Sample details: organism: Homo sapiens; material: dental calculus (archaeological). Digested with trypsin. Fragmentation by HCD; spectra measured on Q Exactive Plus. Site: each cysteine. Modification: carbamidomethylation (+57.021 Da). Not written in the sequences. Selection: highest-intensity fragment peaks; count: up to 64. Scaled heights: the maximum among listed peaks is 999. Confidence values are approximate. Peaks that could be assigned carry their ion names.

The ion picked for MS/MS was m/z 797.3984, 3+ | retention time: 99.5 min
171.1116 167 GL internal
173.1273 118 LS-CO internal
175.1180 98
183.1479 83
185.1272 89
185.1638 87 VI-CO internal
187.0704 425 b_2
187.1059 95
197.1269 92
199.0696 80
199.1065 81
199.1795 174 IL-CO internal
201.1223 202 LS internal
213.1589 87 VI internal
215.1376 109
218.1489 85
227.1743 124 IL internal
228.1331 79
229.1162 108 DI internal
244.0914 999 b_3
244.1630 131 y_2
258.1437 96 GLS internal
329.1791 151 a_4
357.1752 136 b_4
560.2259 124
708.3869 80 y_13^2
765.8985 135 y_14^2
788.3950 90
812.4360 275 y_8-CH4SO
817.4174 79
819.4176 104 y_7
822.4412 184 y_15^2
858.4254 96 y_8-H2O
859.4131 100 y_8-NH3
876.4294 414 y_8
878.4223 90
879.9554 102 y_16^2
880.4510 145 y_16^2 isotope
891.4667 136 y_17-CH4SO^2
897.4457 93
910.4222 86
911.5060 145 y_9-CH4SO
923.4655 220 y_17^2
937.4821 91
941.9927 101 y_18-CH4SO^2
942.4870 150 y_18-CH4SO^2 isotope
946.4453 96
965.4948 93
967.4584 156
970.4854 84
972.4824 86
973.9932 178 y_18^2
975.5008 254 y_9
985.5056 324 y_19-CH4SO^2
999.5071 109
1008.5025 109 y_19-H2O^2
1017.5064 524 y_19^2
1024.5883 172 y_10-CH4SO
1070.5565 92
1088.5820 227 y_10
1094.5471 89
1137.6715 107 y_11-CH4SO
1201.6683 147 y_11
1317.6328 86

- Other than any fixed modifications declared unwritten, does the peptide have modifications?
  Yes. On the peptide: oxidation on M21.

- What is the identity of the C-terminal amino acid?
  Residue: lysine (K).

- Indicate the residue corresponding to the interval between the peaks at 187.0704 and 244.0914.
  The distance between the peaks is 57.0210, which fits the residue mass of glycine (G), 57.0215.

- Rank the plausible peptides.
  DAGLSTSDIDDVILVGGQSRM[Oxidation]PK (99%)

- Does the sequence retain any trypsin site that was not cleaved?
  1, namely after R20.

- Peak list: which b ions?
  b2, b3 and b4.

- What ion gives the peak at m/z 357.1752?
  At m/z 357.1752: b_4, corresponding to the first 4 residues (DAGL), charge 1+.